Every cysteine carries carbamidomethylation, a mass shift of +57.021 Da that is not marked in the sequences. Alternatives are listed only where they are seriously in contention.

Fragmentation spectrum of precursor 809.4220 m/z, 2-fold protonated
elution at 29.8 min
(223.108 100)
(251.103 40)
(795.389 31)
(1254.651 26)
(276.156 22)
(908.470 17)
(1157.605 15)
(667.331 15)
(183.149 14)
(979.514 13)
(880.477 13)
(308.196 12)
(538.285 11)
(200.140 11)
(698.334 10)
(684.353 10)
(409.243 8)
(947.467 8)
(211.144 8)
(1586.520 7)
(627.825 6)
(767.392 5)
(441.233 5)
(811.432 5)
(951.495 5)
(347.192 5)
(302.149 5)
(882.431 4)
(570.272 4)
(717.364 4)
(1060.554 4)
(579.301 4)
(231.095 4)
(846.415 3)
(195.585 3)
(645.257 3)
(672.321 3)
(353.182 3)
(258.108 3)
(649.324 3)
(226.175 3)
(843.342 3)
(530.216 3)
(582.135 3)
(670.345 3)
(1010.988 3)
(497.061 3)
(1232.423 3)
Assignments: y2 +KE (276.156), y3 +A (347.192), y6 +EQL (717.364), y7 +E (846.415), y8 +T (947.467), y9 +L (1060.554), y10 +P (1157.605), y10^2+ (579.301), y11 +P (1254.651), y11^2+ (627.825), b2 +SY (251.103), a2 (223.108), int. LP-CO (183.149), int. AK (200.140), int. LP (211.144), int. TE (231.095), int. EQ (258.108), int. LPP (308.196), int. PPLT (409.243), int. PLTE (441.233), int. PPLTE (538.285), int. PLTEE (570.272), int. PPLTEE (667.331), int. PLTEEQ (698.334)
Possible sequences:
1. SYLPPLTEEQLAKE 99%
Modified residues: none
Theoretical neutral mass: 1616.8298 Da
Precursor error: -0.2 ppm
Matched intensity: 69%

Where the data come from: Sample origin: Medicago x varia. The study examines how tannin supplementation affects the fate of dietary alfalfa protein along the ruminant digestive tract, using a dynamic in vitro digester under controlled conditions. Peptides and proteins released during digestion were identified by high-resolution LC-MS/MS with label-free quantitation. Peptides analyzed as is, no protease digest.